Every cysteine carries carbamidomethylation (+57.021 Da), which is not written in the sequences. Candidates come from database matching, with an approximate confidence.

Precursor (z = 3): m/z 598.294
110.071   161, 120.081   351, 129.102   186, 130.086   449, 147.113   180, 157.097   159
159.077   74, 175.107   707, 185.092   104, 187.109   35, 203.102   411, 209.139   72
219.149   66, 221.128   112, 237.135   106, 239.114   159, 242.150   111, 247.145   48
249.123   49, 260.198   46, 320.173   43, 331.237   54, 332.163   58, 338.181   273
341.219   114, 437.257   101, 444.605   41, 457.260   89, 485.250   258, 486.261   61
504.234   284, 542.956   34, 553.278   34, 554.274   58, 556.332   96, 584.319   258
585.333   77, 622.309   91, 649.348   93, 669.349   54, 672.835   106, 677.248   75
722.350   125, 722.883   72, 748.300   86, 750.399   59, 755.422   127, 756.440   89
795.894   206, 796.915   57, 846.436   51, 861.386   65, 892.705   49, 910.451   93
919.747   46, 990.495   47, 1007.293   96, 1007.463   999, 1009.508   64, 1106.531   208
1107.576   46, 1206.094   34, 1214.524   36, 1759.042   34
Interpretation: TTFVTHVPCTSCAAIK
Posterior probability: 99%
Alternative assignments: n/a
Mods: only the fixed ones | Theoretical neutral mass: 1791.8648 Da | Intensity explained: 69% | Protein's organism: Homo sapiens | Measured neutral mass: 1791.860 Da
Fragment ions: 110.071: Imm-H | 120.081: Imm-F | 129.102: y1-18 | 130.086: y1-17 | 147.113: y1 | 175.107: a2 | 185.092: b2-18 | 203.102: b2 | 209.139: HV-28 internal | 219.149: FV-28 internal | 221.128: TF-28 internal | 237.135: HV internal | 239.114: TH internal | 247.145: FV internal | 249.123: TF internal | 260.198: y2 | 320.173: VTH-18 internal | 331.237: y3 | 332.163: b3-18 | 338.181: VTH internal | 485.250: FVTH internal | 504.234: y9^2+ | 622.309: y11^2+ | 672.835: y12^2+ | 722.350: y13^2+ | 795.894: y14^2+ | 1007.463: y9 | 1106.531: y10

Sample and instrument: Source species: Homo sapiens. Peptides were produced with trypsin as the protease. The technique used to fragment the peptides was HCD.